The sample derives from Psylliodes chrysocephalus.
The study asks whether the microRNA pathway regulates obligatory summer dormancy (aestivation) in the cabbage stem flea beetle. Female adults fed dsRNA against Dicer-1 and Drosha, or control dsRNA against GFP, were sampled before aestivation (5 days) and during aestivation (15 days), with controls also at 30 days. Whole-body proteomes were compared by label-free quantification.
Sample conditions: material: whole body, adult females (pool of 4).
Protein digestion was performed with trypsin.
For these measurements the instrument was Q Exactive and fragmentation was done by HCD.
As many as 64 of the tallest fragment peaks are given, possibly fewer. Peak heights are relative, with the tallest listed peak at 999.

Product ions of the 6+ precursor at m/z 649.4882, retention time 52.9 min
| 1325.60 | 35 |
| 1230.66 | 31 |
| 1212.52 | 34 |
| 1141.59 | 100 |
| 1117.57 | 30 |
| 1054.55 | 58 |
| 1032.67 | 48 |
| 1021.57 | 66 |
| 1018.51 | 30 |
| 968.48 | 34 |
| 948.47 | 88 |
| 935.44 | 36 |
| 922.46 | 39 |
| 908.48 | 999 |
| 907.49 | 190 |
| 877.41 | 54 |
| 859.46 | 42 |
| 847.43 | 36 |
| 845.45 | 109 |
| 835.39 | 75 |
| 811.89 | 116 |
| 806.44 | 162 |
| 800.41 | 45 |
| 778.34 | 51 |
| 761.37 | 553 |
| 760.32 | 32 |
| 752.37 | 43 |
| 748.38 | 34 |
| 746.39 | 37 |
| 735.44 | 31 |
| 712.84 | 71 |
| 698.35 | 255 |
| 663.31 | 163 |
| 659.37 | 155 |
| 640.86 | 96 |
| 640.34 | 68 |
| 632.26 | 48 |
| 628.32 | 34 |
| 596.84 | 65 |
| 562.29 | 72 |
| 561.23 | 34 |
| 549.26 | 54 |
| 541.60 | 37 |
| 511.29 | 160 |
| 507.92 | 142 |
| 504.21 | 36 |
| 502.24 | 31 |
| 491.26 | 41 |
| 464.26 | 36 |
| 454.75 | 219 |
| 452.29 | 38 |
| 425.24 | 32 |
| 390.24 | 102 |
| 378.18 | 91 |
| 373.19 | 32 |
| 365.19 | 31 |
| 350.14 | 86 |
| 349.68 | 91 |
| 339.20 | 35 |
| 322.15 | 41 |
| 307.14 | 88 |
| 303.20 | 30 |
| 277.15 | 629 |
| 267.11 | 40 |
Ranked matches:
* GASDFTAQVIVLNHPGQISNGYTPVLDC(cam)HTAHIAC(cam)K 90%
Modified residues: carbamidomethylation on C28 and carbamidomethylation on C35; Calculated mass: 3890.8832 Da; Intensity explained: 28%; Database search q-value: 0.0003; Precursor neutral mass: 3890.886 Da
Fragment assignments:
- y2, 307.14
- internal LNH, 365.19
- y3, 378.18
- internal PVLD, 425.24
- y4, 491.26
- y13(3+), 507.92
- y14(3+), 541.60
- y9(2+), 549.26
- b6-H2O, 561.23
- y5, 628.32
- y11(2+), 663.31
- y12(2+), 712.84
- y13-H2O(2+), 752.37
- b8-H2O, 760.32
- y13(2+), 761.37
- b8, 778.34
- y7, 800.41
- y14(2+), 811.89
- b9, 877.41
- y10, 1212.52
- y11, 1325.60
Likely co-fragmented peptide: GVSFTFGAEVVGK, charge 2, m/z 649.34; its peaks: y3 303.20, y7 659.37, y8 806.44, y9 907.49, y10 1054.55, y11 1141.59